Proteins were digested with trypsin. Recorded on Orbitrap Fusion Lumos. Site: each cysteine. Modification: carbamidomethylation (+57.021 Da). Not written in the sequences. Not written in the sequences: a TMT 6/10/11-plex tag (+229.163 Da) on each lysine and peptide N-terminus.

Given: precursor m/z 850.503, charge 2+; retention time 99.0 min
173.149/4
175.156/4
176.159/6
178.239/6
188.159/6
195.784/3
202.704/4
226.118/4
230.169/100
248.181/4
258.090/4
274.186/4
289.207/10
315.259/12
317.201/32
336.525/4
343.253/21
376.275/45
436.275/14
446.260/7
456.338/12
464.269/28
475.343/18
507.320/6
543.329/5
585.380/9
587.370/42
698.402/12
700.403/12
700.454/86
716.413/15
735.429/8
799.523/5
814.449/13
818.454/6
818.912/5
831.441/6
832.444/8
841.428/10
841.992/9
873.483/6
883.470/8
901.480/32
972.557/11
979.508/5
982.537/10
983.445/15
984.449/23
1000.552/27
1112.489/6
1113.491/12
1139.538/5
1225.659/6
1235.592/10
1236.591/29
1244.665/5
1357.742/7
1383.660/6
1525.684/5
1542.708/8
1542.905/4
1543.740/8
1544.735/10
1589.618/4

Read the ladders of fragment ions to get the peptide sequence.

Precursor (2+) at m/z 850.503: neutral mass 1698.991 Da.

Start at 19.018 (water plus a proton) and follow the y series from the C-terminus:
y1 376.275: +357.257 = K(+229.16)
y2 475.343: +99.068 = V
y4 700.454: +225.111 = tentatively P + Q, order unknown
y5 799.523: +99.069 = V
y? 1244.665: +445.142 = a stretch that the mass alone does not identify
y? 1357.742: +113.077 = L/I
Spacing between the final y ion and MH+: 342.26 = L/I with the terminal +229.16

b series, N-terminal end first, starting from the mass of a proton (1.007):
b1 343.253: +342.246 = L/I with the terminal +229.16
b2 456.338: +113.085 = L/I
b3 585.380: +129.042 = E
b4 700.403: +115.023 = D
b5 814.449: +114.046 = N
b6 901.480: +87.031 = S
b7 1000.552: +99.072 = V
b9 1225.659: +225.107 = tentatively P + Q, order unknown
Delta mass, final b ion to full peptide (MH+ minus water): 456.33 = tentatively K(+229.16) + V, order unknown

The steps fix LLEDNSV(225.107 Da)VK, where a mass stands for residues that they leave open. I and L are not distinguished.

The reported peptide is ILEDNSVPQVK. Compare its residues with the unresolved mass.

Gap 225.107 -> PQ (225.111)
Calculated mass 1698.992 Da; observed 1698.991 Da.

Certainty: confident
Peak identities: 230.169 intact tag, 315.259 a1, 343.253 b1, 376.275 y1, 456.338 b2, 475.343 y2, 585.380 b3, 700.403 b4, 700.454 y4, 799.523 y5, 814.449 b5, 841.992 prec-NH3 2+, 873.483 a6, 883.470 b6-H2O, 901.480 b6, 972.557 a7, 982.537 b7-H2O, 1000.552 b7, 1225.659 b9, 1244.665 y9, 1357.742 y10